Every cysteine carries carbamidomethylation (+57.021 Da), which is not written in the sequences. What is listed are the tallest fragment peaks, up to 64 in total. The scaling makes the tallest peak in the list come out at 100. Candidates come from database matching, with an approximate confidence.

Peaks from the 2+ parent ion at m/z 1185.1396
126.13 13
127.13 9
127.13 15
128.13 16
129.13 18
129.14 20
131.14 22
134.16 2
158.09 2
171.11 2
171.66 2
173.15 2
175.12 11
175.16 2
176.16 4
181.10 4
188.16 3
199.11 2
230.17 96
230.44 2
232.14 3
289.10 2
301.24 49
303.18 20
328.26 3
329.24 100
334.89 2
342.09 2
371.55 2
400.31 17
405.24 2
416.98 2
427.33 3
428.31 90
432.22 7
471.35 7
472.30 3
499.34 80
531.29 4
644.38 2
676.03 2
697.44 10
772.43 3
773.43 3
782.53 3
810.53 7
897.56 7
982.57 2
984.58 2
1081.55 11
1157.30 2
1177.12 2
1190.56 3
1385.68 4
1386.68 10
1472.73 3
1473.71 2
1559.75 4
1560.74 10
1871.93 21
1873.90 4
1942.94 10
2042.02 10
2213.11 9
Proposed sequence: TKVVAPTISSPVCQEQLVEAGR
Confidence in the match: good, 90%
Mods: only the fixed ones
Elemental formula: C101H173N29O34S
Monoisotopic mass: 2368.2420 Da
Matched intensity: 8%
Protein's organism: Homo sapiens
Measured neutral mass: 2368.265 Da
Order taken from the database: T1-I8, P11-E15
Annotation: 158.09 is y1-17; 175.12 is y1; 232.14 is y2; 303.18 is y3; 432.22 is y4; 531.29 is y5; 644.38 is y6; 772.43 is y7; 984.58 is b10; 1385.68 is y12; 1472.73 is y13; 1559.75 is y14

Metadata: Biological source: Homo sapiens. Human lung cancer cell line U1810 was transfected with a miR-372-3p mimic (AAGUGC seed motif) or a control siRNA, in biological triplicate. Proteome changes were measured by TMT-10plex labelling with HiRIEF fractionation to find targets of AAGUGC-microRNAs. FASP tryptic digestion, TMT-10plex labelling, pooled and separated by HiRIEF isoelectric focusing (IPG strips), fractions run on nano C18 LC with Q Exactive, HCD MS/MS top 5. The sample: strain: U1810; material: lung cancer cell line cells; time: 32 h after transfection; method: TMT-10plex, HiRIEF, Q Exactive. Fragmentation used: HCD.